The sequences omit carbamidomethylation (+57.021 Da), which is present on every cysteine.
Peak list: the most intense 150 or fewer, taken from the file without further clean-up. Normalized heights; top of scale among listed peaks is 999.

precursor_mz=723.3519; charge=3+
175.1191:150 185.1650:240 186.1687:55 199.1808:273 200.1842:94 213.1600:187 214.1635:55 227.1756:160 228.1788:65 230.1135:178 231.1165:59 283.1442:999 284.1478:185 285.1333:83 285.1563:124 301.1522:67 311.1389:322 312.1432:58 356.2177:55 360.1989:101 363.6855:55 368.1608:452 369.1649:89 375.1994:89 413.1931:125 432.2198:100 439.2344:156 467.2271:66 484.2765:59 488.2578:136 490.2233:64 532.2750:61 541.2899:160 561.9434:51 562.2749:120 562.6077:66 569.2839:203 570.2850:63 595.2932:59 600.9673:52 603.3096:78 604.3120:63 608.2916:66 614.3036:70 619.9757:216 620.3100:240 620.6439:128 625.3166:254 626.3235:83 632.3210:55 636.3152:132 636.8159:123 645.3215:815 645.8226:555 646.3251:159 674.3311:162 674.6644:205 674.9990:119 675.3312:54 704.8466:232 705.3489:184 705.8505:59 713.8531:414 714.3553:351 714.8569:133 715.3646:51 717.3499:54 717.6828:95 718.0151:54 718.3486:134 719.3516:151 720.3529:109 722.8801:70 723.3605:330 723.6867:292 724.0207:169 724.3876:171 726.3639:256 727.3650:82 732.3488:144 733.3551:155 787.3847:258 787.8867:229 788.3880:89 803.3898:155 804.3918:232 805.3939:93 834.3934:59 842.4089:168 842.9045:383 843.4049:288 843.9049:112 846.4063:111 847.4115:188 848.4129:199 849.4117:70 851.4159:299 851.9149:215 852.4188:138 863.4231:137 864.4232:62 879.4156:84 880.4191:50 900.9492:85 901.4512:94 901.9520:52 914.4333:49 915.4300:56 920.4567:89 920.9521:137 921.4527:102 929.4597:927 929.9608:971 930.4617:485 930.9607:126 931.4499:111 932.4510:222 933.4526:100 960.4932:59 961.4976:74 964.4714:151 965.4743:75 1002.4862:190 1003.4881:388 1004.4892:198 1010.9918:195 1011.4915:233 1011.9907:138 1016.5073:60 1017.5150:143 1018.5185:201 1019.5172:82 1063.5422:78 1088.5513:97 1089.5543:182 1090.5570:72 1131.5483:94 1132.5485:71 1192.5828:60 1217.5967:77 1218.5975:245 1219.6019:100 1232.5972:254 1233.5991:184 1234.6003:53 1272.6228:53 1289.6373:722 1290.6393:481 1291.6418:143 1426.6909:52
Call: FYGVQFHPEVTHTHQGQR
Est. probability: 0.99
PTMs: none
Elemental formula: C98H138N30O27
Error: -0.4 ppm
Intensity explained: 69%
Bond coverage: 16 of 17
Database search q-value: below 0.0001
Measured neutral mass: 2167.034 Da
Marked peaks:
283.1442 → a2
929.9608 → y16++ iso1
929.4597 → y16++
645.3215 → y11++
1289.6373 → y11
645.8226 → y11++ iso1
930.4617 → y16++ iso2
1290.6393 → y11 iso1
368.1608 → b3
713.8531 → y12++
842.9045 → y14-NH3++
714.3553 → y12++ iso1
723.3605 → precursor+++
311.1389 → b2
851.4159 → y14++
723.6867 → precursor+++ iso1
843.4049 → y14-NH3++ iso1
787.3847 → y13++
726.3639 → y6
625.3166 → y5
620.3100 → y16+++ iso1
1011.4915 → y17++ iso1
704.8466 → y12-H2O++
787.8867 → y13++ iso1
619.9757 → y16+++
851.9149 → y14++ iso1
674.6644 → y17+++ iso1
1010.9918 → y17++
1002.4862 → y17-NH3++
284.1478 → a2 iso1
705.3489 → y12-H2O++ iso1
724.0207 → precursor+++ iso2
842.4089 → y14-H2O++
674.3311 → y17+++
646.3251 → y11++ iso2
439.2344 → a4
964.4714 → y8
175.1191 → y1
1291.6418 → y11 iso2
1011.9907 → y17++ iso2
852.4188 → y14++ iso2
920.9521 → y16-NH3++
863.4231 → y7
488.2578 → y4
718.3486 → precursor-NH3+++ iso2
714.8569 → y12++ iso2
636.3152 → y11-H2O++
620.6439 → y16+++ iso2
930.9607 → y16++ iso3
413.1931 → internal QFH
285.1563 → internal GVQ
636.8159 → y11-H2O++ iso1
674.9990 → y17+++ iso2
843.9049 → y14-NH3++ iso2
921.4527 → y16-NH3++ iso1
360.1989 → y3
432.2198 → y7++
717.6828 → precursor-NH3+++
901.4512 → y15++ iso1
920.4567 → y16-H2O++
369.1649 → b3 iso1
788.3880 → y13++ iso2
900.9492 → y15++
879.4156 → b7
285.1333 → internal FH
626.3235 → y5 iso1
727.3650 → y6 iso1
1063.5422 → y9
965.4743 → y8 iso1
608.2916 → y5-NH3
467.2271 → b4
864.4232 → y7 iso1
532.2750 → y9++
1192.5828 → y10
595.2932 → b5
705.8505 → y12-H2O++ iso2
312.1432 → b2 iso1
363.6855 → y6++
675.3312 → y17+++ iso3
717.3499 → precursor-H2O+++
718.0151 → precursor-NH3+++ iso1
1426.6909 → y12
901.9520 → y15++ iso2
600.9673 → y15+++
715.3646 → y12++ iso3
880.4191 → b7 iso1
Probable co-eluting peptide: IVTQAQAEIDAER [z=2] - b2 213.1600, y3 375.1994, y4 490.2233, y5 603.3096, y6 732.3488, y7 803.3898, y8 931.4499

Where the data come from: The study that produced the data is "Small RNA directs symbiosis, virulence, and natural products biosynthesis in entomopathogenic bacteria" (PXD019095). Sample source (organism): Photorhabdus laumondii. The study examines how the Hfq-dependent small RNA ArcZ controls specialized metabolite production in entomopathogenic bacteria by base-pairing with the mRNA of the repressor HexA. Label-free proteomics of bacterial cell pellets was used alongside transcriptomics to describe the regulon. enzyme=trypsin. Mass spectrometer: Q Exactive.